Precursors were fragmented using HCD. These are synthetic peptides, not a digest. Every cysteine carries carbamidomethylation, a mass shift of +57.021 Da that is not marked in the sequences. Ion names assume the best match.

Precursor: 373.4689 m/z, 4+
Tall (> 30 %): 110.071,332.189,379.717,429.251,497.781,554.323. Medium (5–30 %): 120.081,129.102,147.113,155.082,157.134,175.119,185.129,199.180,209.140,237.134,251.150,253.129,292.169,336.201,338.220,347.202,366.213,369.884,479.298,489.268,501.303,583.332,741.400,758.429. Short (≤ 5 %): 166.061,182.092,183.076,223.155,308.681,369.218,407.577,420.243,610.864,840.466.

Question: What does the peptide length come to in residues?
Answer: 14 residues long.

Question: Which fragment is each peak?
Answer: {"175.119": "y1", "347.202": "y3", "336.201": "y6^2+", "758.429": "y7", "379.717": "y7^2+", "429.251": "y8^2+", "497.781": "y9^2+", "332.189": "y9^3+", "554.323": "y10^2+", "369.884": "y10^3+", "610.864": "y11^2+", "407.577": "y11^3+", "583.332": "y5-NH3", "292.169": "y5-NH3^2+", "741.400": "y7-NH3", "840.466": "y8-NH3", "420.243": "y8-H2O^2+", "489.268": "y9-NH3^2+", "182.092": "b2-H2O", "183.076": "b2-NH3", "253.129": "b3-H2O", "366.213": "b4-H2O", "479.298": "b5-H2O", "308.681": "b6-H2O^2+", "157.134": "AL-CO internal", "185.129": "AL internal", "209.140": "HV-CO internal", "223.155": "LH-CO internal", "237.134": "HV internal", "251.150": "LH internal", "110.071": "imm H"}

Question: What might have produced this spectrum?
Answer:
* QAALLHVSAPRTAR 99%

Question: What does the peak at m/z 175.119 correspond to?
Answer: m/z 175.119 is identified as y1, representing the last residue (R), charge 1+.

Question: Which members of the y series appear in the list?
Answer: y1, y3, y6, y7, y8, y9, y10 and y11.

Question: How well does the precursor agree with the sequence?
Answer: Against the calculated m/z of 373.4692, the error is -0.8 ppm.